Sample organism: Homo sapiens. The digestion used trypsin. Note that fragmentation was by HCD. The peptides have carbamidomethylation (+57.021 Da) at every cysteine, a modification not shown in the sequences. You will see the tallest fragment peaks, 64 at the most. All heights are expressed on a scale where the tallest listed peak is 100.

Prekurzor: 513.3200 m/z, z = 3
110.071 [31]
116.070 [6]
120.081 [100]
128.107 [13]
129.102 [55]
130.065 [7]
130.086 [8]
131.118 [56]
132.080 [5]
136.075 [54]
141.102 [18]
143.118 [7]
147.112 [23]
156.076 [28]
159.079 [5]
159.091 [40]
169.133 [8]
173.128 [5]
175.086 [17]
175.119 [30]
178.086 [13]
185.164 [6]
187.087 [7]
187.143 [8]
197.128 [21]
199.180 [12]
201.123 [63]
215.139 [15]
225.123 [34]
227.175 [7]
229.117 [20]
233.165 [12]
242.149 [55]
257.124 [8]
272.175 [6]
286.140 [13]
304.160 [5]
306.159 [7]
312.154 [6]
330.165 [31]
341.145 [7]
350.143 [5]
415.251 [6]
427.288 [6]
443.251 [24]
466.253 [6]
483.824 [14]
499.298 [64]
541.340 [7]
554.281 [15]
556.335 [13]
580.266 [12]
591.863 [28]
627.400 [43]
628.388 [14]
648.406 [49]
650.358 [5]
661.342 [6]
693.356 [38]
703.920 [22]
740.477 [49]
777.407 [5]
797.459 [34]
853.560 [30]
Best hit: LQLTDLLIKPVQR with an M+1 precursor (0.90)
Molecular formula: C70H125N19O19
Matched intensity: 34%
Bonds covered: 8 of 12
Protein's organism: Homo sapiens
Observed mass: 1536.938 Da (M+1 peak)
Order not shown by the fragments: L1-Q2, I8-K9, P10-Q12
Fragment matches: 175.119 [y(1)+]; 225.123 [b(2)-NH3+]; 242.149 [b(2)+]; 312.154 [internal LTD-H2O]; 330.165 [internal LTD]; 427.288 [y(7)++]; 443.251 [internal LTDL]; 483.824 [y(8)++]; 499.298 [y(4)+]; 541.340 [y(9)++]; 554.281 [b(5)-NH3+]; 591.863 [y(10)++]; 648.406 [y(11)++]; 703.920 [y(12)-NH3++]; 740.477 [y(6)+]; 853.560 [y(7)+]